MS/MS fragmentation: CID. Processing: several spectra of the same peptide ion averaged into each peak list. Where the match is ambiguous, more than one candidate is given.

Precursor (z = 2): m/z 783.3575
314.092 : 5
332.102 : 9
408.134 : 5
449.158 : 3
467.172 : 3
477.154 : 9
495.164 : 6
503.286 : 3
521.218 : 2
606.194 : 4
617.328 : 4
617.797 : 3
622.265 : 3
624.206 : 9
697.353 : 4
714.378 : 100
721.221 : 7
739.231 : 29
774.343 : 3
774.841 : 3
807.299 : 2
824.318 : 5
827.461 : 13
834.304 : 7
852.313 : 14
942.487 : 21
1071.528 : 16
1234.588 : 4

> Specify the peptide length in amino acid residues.
Number of residues: 13.

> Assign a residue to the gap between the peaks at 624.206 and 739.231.
With a residue mass of 115.027, aspartate (D) matches the gap of 115.025.

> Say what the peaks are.
503.286  y4
617.328  y5
714.378  y6
827.461  y7
942.487  y8
1071.528  y9
1234.588  y10
617.797  y10²⁺
332.102  b3
495.164  b4
624.206  b5
739.231  b6
852.313  b7
697.353  y6-NH3
314.092  b3-H2O
477.154  b4-H2O
606.194  b5-H2O
721.221  b6-H2O
834.304  b7-H2O
467.172  a4
824.318  a7
774.343  p-H2O²⁺
408.134  internal YED
521.218  internal YEDI
774.841  p-H2O²⁺ M+1

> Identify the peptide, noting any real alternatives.
DDTYEDIPNSQIR
Confidence: confident

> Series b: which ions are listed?
b3, b4, b5, b6 and b7.

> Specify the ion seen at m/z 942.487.
Assignment for m/z 942.487: y8, i.e. the last 8 residues (DIPNSQIR), charge 1+.

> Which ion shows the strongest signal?
The peak at m/z 714.378 is y6: the last 6 residues (PNSQIR), charge 1+.

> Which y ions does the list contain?
y4, y5, y6, y7, y8, y9 and y10.